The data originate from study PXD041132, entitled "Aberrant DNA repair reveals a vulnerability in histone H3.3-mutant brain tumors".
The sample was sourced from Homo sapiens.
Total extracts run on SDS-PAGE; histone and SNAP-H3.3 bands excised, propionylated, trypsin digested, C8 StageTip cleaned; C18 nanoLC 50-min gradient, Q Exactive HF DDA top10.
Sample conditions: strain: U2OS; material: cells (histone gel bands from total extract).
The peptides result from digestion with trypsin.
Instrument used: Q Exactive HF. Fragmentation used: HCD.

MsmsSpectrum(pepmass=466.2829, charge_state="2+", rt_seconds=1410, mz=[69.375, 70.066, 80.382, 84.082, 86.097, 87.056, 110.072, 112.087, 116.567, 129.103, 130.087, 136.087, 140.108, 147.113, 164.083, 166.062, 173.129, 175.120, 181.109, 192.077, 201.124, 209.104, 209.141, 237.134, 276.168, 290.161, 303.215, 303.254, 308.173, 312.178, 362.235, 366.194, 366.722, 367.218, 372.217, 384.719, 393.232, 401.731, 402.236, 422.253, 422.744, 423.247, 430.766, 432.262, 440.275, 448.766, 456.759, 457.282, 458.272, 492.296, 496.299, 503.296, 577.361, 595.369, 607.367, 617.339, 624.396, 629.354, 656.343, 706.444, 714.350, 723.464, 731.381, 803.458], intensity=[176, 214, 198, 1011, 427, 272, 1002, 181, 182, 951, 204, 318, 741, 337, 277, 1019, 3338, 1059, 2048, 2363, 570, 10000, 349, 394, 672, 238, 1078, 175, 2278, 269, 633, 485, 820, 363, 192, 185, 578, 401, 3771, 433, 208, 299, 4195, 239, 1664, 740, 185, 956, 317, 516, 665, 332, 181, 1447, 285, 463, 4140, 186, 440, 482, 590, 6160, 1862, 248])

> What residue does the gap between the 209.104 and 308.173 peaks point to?
Measured gap 99.069 versus residue mass 99.068: a match to valine (V).

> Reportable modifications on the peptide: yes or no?
Yes, it is modified: propionylation on K4.

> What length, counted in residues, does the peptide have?
7 residues in total.

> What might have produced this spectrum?
AHVK(prop)HRK (90%)

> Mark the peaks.
mz,ion
84.082,K-NH3 immonium
110.072,H immonium
112.087,R-NH3 immonium
129.103,y1-H2O+
130.087,y1-NH3+
147.113,y1+
181.109,a2+
209.104,b2+
209.141,internal HV-CO
237.134,internal HV
290.161,b3-H2O+
303.215,y2+
308.173,b3+
362.235,y5++
384.719,b6-NH3++
393.232,b6++
422.253,y6-NH3++
423.247,y3-NH3+
430.766,y6++
440.275,y3+
457.282,prec-H2O++
492.296,b4+
577.361,internal VK(prop)HR
607.367,y4-NH3+
624.396,y4+
629.354,b5+
706.444,y5-NH3+
723.464,y5+

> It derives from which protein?
Large ribosomal subunit protein uL2 (RPL8, P62917), residues 18 to 24.